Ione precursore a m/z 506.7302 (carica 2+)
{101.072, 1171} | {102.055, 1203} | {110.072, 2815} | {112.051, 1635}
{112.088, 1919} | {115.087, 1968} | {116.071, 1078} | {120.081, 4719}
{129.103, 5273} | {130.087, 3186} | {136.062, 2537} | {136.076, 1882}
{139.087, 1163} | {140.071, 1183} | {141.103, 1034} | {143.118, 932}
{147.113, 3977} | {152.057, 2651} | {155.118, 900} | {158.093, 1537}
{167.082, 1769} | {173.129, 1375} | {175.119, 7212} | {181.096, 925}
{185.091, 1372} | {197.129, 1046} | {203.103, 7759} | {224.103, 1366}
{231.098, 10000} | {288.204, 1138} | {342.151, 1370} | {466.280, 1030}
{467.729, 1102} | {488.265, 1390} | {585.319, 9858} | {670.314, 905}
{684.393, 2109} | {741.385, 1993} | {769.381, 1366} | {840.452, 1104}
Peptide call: TEVPMS(+79.97)IR (0.99)
Precursor error: -0.2 ppm
Matched intensity: 47%
Bonds covered: 4 of 7
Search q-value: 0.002
Protein match: Uncharacterized protein (NCU07445, Q7SF09)
Neutral mass: 1011.446 Da
Residues the ladder does not order: T1-E2, P4-S6
Marked peaks:
  102.055 E immonium
  112.088 R-NH3 immonium
  158.093 y1-NH3
  175.119 y1
  197.129 internal VP
  203.103 a2
  231.098 b2
  288.204 y2
  342.151 y5++
  488.265 y4-H3PO4
  585.319 y5-H3PO4
  684.393 y6-H3PO4

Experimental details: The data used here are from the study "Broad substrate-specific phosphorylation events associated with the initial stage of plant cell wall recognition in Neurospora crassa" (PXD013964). Taxon: Neurospora crassa. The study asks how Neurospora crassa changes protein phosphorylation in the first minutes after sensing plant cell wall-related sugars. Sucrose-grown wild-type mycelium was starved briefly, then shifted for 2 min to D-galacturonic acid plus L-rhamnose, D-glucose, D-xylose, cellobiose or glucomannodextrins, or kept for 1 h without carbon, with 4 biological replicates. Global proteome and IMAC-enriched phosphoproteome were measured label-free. Conditions of this sample: strain: FGSC 2489; genotype: wild type; medium: Vogel's salts, pre-grown on 2% sucrose; treatment: D-xylose; dose: 2 mM; time: 2 minute; extract: IMAC phosphopeptide enrichment. Enzyme used for proteolysis: trypsin. Note that the instrument was Q Exactive.